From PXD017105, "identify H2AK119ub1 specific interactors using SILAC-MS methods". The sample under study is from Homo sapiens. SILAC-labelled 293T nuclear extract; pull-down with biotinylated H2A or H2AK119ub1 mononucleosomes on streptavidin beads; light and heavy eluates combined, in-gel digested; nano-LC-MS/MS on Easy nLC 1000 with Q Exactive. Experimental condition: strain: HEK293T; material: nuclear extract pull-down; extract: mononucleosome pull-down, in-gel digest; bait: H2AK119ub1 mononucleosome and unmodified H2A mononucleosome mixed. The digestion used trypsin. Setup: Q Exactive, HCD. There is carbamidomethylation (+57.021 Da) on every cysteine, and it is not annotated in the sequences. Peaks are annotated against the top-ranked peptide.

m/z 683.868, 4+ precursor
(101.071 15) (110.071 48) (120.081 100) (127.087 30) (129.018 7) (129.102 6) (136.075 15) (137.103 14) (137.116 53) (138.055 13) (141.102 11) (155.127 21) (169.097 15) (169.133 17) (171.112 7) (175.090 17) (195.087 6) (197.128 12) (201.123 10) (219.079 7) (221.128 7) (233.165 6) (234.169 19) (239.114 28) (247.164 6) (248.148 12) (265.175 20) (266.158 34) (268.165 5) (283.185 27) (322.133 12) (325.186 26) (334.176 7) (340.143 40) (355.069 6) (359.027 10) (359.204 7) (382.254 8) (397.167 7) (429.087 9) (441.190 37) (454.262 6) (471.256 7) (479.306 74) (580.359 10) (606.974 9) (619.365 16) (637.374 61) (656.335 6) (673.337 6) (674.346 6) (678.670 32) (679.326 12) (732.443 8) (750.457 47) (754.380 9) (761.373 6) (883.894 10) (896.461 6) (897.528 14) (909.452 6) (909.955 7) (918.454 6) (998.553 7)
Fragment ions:
155.127	y1
283.185	y2
382.254	y3
479.306	y4
580.359	y5
637.374	y6
750.457	y7
897.528	y8
340.143	b3
441.190	b4
674.346	b6
471.256	b9(2+)
754.380	b14(2+)
137.116	y1-H2O
265.175	y2-H2O
266.158	y2-NH3
619.365	y6-H2O
732.443	y7-H2O
322.133	b3-H2O
656.335	b6-H2O
909.452	b17-H2O(2+)
909.955	b17-NH3(2+)
175.090	a2
141.102	PA-CO internal
169.097	PA internal
169.133	PV-CO internal
171.112	AV internal
197.128	PV internal
234.169	PK[+8.0142] internal
239.114	HT internal
268.165	PAV internal
325.186	PVQ internal
101.071	imm Q
110.071	imm H
120.081	imm F
Sequences that fit:
- AMHTPK[+8.0142]PAVGEEK[+8.0142]DINTFLGTPVQK[+8.0142] (confidence 99%)
Elemental formula: C102[13C]18H194N26[15N]6O37S | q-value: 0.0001 | Source protein: Proliferation marker protein Ki-67 (MKI67, P46013) | Position in protein: 1781-1805 | Order not fixed by the main ion series: A1-H3, P5-K6, P7-V9, G10-D14, I15-T17